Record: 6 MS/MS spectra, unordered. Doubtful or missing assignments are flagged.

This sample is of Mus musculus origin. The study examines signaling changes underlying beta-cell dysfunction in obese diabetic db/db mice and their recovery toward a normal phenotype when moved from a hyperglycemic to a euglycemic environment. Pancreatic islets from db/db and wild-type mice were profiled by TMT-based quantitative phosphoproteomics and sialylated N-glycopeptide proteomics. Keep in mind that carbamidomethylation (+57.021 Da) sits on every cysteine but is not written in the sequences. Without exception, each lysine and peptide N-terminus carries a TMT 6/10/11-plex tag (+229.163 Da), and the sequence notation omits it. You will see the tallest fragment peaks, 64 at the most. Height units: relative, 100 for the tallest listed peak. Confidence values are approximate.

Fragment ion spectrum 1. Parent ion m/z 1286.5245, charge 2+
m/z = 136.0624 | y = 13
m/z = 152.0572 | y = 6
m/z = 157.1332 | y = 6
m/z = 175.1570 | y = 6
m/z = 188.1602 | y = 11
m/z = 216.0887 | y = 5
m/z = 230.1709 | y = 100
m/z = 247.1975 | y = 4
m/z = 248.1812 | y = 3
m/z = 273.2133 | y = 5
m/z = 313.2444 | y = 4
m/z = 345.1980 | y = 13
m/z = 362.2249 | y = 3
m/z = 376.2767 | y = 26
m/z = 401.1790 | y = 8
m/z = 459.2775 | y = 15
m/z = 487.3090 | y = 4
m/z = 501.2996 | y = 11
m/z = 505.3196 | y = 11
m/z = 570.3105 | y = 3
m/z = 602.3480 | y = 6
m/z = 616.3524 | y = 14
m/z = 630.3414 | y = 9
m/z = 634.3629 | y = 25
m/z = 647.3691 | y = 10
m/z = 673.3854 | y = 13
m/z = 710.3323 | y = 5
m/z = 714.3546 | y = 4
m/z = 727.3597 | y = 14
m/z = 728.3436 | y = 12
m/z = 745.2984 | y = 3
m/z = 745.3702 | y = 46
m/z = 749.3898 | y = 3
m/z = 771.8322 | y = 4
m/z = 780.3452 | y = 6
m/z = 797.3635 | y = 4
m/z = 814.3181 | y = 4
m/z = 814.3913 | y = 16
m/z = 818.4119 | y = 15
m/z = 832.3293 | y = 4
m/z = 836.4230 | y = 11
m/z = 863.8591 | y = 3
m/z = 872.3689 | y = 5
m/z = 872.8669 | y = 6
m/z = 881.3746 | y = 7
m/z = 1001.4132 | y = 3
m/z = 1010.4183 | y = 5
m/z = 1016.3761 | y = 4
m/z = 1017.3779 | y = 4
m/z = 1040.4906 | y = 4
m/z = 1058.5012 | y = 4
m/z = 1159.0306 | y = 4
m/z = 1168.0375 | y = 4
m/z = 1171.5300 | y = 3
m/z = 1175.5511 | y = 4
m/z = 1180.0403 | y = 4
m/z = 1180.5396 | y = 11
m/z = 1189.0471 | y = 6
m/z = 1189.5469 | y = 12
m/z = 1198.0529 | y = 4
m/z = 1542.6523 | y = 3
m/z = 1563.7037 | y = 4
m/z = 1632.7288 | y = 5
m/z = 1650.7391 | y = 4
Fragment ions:
- whole tag, 230.1709
- b4, 745.3702
- y1, 376.2767
- y3, 634.3629
- b5-H3PO4, 814.3913
- y5-H2O, 818.4119
- b4-H2O, 727.3597
- y3-H2O, 616.3524
- b1, 345.1980
- b4-NH3, 728.3436
- b2, 501.2996
- y2, 505.3196
- y5, 836.4230
- b3, 630.3414
- int. RED, 401.1790
- a3, 602.3480
- b7-H3PO4, 1040.4906
- y2-H2O, 487.3090
- y4, 749.3898
Candidate: DREDS(ph)PERCS(ph)DSDEEK 0.50; else DREDS(ph)PERCSDS(ph)DEEK 0.40; else DREDSPERCS(ph)DS(ph)DEEK 0.10
Species: Mus musculus

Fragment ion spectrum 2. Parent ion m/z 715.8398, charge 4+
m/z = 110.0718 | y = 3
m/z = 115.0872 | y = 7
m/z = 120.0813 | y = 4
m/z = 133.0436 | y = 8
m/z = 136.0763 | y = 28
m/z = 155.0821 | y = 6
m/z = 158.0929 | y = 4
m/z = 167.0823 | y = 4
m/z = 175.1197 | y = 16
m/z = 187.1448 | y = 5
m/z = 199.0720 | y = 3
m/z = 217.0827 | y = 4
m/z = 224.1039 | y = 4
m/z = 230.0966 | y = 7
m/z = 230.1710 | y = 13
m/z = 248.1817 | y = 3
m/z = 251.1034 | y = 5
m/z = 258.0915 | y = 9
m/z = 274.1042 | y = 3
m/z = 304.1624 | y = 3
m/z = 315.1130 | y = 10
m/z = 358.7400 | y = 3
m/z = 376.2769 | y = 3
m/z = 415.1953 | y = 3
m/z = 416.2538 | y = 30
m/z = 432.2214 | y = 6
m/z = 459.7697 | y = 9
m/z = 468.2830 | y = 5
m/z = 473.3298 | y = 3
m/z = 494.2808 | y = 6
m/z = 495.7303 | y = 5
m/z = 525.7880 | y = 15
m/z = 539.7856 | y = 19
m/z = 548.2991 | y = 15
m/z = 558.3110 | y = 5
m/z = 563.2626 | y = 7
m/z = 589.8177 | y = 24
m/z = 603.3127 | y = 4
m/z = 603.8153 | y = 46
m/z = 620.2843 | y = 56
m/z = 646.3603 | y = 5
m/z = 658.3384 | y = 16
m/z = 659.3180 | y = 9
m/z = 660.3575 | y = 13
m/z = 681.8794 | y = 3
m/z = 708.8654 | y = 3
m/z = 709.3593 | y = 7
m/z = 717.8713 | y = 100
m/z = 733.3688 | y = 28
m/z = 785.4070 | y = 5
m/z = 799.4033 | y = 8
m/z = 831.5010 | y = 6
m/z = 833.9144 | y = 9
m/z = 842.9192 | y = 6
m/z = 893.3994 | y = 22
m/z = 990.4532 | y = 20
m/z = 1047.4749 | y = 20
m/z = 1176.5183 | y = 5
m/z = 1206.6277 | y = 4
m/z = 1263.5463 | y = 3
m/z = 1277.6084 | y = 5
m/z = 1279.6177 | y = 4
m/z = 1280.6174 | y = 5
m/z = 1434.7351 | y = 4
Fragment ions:
- b8^2, 717.8713
- y5, 620.2843
- b6^2, 603.8153
- b3^2, 416.2538
- Y immonium, 136.0763
- y6, 733.3688
- y7, 893.3994
- y9, 1047.4749
- y8, 990.4532
- b5^2, 539.7856
- y1, 175.1197
- b7^2, 660.3575
- whole tag, 230.1710
- int. GPC, 315.1130
- b10-H2O^2, 833.9144
- b4^2, 459.7697
- int. PC, 258.0915
- b9^2, 799.4033
- C(cam) immonium, 133.0436
- y4, 563.2626
- b8-NH3^2, 709.3593
- int. PC-CO, 230.0966
- b3, 831.5010
- int. GP, 155.0821
- y3, 432.2214
- b10^2, 842.9192
- int. YS, 251.1034
- y10, 1176.5183
- y8^2, 495.7303
- b8, 1434.7351
- y1-NH3, 158.0929
- int. SE, 217.0827
- b6, 1206.6277
- y2, 304.1624
- b8-H2O^2, 708.8654
- b2^2, 358.7400
- int. SEG, 274.1042
- int. SE-H2O, 199.0720
- y11, 1263.5463
- y3-NH3, 415.1953
Candidate: KEDSCQLN(deam)YSEGPCLGMQER 0.99
Species: Mus musculus

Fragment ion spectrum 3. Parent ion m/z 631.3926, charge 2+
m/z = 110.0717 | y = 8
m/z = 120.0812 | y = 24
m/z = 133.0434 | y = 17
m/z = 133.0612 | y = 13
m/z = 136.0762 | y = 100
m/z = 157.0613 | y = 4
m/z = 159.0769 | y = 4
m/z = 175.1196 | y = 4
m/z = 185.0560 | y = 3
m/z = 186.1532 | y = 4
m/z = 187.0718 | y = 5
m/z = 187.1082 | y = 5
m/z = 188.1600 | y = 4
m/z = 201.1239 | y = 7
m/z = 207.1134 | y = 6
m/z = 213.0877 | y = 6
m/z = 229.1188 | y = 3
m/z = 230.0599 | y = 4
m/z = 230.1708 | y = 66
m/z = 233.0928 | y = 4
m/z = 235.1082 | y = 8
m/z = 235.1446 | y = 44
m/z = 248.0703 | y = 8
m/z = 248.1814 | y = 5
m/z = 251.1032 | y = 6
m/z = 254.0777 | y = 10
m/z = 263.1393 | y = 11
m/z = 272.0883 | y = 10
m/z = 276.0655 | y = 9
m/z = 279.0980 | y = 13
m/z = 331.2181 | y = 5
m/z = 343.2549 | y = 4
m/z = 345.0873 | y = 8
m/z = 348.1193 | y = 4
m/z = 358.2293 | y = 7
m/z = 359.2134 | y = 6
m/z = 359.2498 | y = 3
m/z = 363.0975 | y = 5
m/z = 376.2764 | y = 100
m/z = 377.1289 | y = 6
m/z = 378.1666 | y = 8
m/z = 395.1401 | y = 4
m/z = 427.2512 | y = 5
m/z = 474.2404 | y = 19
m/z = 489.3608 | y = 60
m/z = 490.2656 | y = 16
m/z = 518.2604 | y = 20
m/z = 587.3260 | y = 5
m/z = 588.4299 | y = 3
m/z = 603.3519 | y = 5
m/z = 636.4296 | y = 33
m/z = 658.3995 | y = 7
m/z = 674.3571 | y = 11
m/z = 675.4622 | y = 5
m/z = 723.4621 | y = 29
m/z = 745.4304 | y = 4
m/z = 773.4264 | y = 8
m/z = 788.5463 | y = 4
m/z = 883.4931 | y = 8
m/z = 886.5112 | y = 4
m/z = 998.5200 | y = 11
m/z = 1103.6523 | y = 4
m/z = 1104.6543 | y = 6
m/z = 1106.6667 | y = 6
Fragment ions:
- y1, 376.2764
- whole tag, 230.1708
- y2, 489.3608
- b2, 474.2404
- b4, 674.3571
- b5, 773.4264
- b1, 359.2134
- y4, 675.4622
- b3, 587.3260
- a1, 331.2181
- b6, 886.5112
- y5, 788.5463
- a5, 745.4304
- y1-NH3, 359.2498
- y3, 588.4299
Candidate: EN(deam)LSVIK 0.99

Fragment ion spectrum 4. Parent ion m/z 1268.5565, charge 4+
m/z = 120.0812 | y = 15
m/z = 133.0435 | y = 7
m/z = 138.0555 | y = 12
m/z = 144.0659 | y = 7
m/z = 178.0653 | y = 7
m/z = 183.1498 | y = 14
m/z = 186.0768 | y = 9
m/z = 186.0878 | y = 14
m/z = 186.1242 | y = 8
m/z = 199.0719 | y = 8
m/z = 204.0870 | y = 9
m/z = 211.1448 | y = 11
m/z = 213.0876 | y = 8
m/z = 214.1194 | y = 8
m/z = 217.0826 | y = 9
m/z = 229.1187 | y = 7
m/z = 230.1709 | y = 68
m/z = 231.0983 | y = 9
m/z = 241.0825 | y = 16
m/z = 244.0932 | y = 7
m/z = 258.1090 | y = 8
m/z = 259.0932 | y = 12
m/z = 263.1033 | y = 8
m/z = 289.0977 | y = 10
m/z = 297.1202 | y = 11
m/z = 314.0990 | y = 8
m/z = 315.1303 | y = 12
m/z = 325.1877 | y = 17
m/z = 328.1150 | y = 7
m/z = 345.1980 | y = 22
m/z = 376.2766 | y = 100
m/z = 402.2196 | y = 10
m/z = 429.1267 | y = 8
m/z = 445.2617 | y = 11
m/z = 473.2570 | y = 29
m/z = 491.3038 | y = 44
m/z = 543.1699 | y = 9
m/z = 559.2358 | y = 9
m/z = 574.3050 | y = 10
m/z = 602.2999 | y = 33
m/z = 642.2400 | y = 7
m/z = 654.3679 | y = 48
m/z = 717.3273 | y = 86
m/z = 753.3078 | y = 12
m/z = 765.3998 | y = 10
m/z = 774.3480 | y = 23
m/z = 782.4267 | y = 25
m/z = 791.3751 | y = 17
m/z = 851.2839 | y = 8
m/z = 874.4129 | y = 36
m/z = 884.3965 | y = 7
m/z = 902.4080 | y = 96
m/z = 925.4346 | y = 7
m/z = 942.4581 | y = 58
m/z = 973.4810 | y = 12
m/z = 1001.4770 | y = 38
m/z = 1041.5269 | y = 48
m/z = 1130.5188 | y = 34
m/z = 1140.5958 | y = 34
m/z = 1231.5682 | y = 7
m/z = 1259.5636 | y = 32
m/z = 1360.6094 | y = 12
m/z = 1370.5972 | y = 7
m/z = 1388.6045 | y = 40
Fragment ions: no assignments
Candidate: no peptide assigned

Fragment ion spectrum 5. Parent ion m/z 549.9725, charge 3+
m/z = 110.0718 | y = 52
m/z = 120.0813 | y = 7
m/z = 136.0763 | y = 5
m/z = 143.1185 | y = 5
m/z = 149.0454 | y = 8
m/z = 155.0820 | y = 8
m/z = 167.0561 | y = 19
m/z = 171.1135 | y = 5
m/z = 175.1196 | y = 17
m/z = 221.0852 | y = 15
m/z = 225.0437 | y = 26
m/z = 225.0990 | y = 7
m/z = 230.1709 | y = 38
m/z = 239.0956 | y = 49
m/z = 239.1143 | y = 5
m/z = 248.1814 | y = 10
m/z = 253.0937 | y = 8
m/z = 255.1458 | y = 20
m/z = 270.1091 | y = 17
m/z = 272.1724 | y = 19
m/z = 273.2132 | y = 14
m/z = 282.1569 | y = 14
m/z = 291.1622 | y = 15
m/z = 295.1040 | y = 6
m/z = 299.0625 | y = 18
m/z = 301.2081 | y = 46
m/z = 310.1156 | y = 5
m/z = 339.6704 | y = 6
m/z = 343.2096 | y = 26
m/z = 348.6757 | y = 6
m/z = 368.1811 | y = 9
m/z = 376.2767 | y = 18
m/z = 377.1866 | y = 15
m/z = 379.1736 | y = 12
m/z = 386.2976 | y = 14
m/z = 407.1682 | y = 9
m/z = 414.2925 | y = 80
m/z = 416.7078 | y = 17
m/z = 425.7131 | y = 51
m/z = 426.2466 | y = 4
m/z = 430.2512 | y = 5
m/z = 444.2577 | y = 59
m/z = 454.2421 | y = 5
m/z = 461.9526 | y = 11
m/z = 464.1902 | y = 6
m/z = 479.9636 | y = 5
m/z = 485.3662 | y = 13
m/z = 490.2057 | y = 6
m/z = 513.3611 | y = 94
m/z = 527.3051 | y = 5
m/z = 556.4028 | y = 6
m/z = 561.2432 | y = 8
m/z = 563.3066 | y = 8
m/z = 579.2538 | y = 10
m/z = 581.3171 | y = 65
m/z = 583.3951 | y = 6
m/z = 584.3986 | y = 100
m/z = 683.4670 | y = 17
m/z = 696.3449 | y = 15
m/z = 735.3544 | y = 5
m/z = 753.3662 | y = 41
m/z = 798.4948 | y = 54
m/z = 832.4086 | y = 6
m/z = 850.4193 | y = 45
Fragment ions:
- b4, 584.3986
- b3, 513.3611
- b2, 414.2925
- y5, 581.3171
- y4, 444.2577
- b6, 798.4948
- H immonium, 110.0718
- y8^2, 425.7131
- b1, 301.2081
- y8, 850.4193
- y7, 753.3662
- whole tag, 230.1709
- y3, 343.2096
- y2-NH3, 255.1458
- y2, 272.1724
- y8-H2O^2, 416.7078
- y1, 175.1196
- int. DPG, 270.1091
- b5, 683.4670
- y7^2, 377.1866
- y6, 696.3449
- y5^2, 291.1622
- y5-H2O^2, 282.1569
- a2, 386.2976
- a1, 273.2132
- a3, 485.3662
- int. PGN(deam)HTA, 579.2538
- int. PGN(deam)H, 407.1682
- y7-H2O^2, 368.1811
- int. N(deam)H, 253.0937
- int. PG, 155.0820
- y5-H2O, 563.3066
- int. N(deam)H-CO, 225.0990
- a4, 556.4028
- y6^2, 348.6757
- y8-H2O, 832.4086
- y6-H2O^2, 339.6704
- int. HT, 239.1143
- y7-H2O, 735.3544
- int. VA-CO, 143.1185
- int. VA, 171.1135
- int. GN(deam)H, 310.1156
- y4-H2O, 426.2466
Candidate: ALVAVDPGN(deam)HTAPR 0.99
Species: Mus musculus

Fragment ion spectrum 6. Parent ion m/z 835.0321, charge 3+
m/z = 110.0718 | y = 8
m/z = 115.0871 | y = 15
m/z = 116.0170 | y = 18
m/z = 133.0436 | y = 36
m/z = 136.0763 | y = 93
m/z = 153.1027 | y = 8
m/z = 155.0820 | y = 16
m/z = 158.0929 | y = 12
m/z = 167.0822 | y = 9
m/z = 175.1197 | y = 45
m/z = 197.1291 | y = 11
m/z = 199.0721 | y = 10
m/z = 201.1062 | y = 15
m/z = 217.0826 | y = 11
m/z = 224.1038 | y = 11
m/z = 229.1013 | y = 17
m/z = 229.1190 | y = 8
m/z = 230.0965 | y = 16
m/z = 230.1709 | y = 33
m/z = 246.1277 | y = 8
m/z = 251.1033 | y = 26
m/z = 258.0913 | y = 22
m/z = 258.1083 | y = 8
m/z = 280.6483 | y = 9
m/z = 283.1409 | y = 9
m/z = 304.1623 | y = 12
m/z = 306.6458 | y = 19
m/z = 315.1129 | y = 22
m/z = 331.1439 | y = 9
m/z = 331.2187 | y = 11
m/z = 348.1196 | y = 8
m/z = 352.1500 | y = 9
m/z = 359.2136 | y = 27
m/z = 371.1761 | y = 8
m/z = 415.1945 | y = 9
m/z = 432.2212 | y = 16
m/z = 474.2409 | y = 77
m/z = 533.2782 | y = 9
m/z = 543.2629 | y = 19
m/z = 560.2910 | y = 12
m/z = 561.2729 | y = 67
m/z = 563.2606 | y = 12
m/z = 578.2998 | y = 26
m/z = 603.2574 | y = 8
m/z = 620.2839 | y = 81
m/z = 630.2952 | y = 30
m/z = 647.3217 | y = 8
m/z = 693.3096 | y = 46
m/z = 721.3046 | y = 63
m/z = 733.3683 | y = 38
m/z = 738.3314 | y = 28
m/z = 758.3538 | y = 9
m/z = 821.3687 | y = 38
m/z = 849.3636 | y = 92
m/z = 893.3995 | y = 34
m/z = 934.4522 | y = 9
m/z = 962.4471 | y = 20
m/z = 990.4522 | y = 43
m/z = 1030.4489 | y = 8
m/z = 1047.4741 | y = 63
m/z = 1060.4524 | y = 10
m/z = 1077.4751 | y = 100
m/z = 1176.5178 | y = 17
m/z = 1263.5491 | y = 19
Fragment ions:
- b7, 1077.4751
- Y immonium, 136.0763
- b5, 849.3636
- y5, 620.2839
- b2, 474.2409
- b3, 561.2729
- y9, 1047.4741
- b4, 721.3046
- a4, 693.3096
- y1, 175.1197
- y8, 990.4522
- a5, 821.3687
- y6, 733.3683
- C(cam) immonium, 133.0436
- y7, 893.3995
- whole tag, 230.1709
- b1, 359.2136
- int. YS, 251.1033
- int. GPC, 315.1129
- int. PC, 258.0913
- b6, 962.4471
- y11, 1263.5491
- b3-H2O, 543.2629
- y10, 1176.5178
- int. PC-CO, 230.0965
- int. GP, 155.0820
- y3, 432.2212
- y1-NH3, 158.0929
- y4, 563.2606
- y2, 304.1623
- int. SE, 217.0826
- a1, 331.2187
- b7-NH3, 1060.4524
- int. SE-H2O, 199.0721
- a3, 533.2782
- a6, 934.4522
- y3-NH3, 415.1945
- int. CLG, 331.1439
- y5-NH3, 603.2574
- int. QE, 258.1083
- int. LN(deam), 229.1190
- int. PCL, 371.1761
- y9-NH3, 1030.4489
Candidate: EDSCQLN(deam)YSEGPCLGMQER 0.99
Species: Mus musculus